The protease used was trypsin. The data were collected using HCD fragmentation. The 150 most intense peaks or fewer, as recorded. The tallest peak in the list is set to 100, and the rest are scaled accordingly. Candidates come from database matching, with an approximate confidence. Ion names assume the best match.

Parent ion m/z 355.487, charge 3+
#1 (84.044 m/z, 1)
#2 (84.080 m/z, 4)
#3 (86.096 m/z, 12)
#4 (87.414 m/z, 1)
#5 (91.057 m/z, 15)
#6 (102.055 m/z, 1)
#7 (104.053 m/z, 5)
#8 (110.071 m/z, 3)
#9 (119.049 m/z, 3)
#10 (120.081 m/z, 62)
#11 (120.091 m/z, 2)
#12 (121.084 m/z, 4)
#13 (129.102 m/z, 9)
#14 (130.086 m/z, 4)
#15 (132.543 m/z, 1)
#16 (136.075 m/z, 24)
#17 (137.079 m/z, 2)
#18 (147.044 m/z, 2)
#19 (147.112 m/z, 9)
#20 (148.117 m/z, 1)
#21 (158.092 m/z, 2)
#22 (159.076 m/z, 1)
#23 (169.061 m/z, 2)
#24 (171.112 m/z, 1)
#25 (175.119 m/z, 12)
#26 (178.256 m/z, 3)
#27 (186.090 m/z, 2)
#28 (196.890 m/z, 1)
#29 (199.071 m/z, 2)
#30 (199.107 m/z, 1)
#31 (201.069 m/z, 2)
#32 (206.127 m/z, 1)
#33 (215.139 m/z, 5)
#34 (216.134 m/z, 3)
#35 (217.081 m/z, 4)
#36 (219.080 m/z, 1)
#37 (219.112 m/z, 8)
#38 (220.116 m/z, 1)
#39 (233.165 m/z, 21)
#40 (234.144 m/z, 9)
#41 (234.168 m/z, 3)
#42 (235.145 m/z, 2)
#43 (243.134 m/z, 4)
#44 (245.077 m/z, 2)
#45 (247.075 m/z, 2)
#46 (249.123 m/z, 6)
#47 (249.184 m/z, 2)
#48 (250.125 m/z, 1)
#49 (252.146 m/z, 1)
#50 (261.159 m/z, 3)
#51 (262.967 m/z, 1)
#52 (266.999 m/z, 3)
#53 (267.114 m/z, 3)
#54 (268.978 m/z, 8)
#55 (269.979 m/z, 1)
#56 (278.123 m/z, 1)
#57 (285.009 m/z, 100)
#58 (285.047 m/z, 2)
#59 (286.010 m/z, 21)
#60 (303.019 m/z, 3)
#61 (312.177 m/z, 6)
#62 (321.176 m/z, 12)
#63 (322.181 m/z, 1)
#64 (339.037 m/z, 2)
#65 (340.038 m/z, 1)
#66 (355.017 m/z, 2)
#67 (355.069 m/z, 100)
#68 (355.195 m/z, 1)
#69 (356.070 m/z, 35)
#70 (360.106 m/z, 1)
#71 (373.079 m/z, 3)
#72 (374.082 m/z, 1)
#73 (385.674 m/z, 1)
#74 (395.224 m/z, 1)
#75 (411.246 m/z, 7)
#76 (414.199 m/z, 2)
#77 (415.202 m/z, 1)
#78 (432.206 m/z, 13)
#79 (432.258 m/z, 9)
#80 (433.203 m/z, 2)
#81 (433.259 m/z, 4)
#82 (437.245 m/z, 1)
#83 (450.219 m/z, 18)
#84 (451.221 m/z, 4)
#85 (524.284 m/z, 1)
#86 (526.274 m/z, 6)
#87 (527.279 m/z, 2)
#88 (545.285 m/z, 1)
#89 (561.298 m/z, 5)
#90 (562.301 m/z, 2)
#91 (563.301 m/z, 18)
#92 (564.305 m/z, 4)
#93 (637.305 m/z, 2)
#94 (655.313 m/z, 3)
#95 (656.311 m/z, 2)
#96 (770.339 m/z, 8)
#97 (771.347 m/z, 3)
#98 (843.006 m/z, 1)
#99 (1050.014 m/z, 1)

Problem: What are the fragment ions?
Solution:
- 175.119: y1 +R
- 312.177: y2 +H
- 411.246: y3 +V
- 206.127: y3 2+
- 526.274: y4 +D
- 655.313: y5 +E
- 770.339: y6 +D
- 385.674: y6 2+
- 158.092: y1-NH3
- 637.305: y5-H2O
- 267.114: a2
- 84.044: E-H2O immonium
- 102.055: E immonium
- 104.053: M immonium
- 110.071: H immonium
- 136.075: Y immonium
- 137.079: Y immonium 13C
- 527.279: y4 13C
- 656.311: y5 13C
- 771.347: y6 13C

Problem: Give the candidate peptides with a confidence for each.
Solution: YMDEDVHR (confidence 0.99)

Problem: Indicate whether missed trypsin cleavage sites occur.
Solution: No site was missed.

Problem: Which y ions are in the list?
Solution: y1, y2, y3, y4, y5 and y6.

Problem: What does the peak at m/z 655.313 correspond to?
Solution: That peak, m/z 655.313, is y5: the last 5 residues (EDVHR), charge 1+.